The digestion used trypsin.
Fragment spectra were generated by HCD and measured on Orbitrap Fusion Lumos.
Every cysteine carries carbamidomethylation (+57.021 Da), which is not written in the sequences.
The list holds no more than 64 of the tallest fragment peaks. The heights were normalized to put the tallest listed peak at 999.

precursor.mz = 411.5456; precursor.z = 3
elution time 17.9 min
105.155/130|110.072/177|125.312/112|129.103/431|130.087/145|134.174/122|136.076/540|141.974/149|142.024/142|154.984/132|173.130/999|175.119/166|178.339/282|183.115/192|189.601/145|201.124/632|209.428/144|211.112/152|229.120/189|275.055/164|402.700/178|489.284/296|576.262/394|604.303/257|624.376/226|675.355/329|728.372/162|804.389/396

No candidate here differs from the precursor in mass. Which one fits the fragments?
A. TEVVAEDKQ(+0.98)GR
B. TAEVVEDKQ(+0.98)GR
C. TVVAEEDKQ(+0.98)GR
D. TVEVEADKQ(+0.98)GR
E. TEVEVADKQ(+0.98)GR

Result: D, TVEVEADKQ(+0.98)GR.

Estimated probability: 95%
Ions assigned: 175.12: y1, 489.28: y4, 604.30: y5, 675.36: y6, 804.39: y7, 402.70: y7++, 201.12: b2, 183.12: b2-H2O, 173.13: a2, 229.12: internal-VE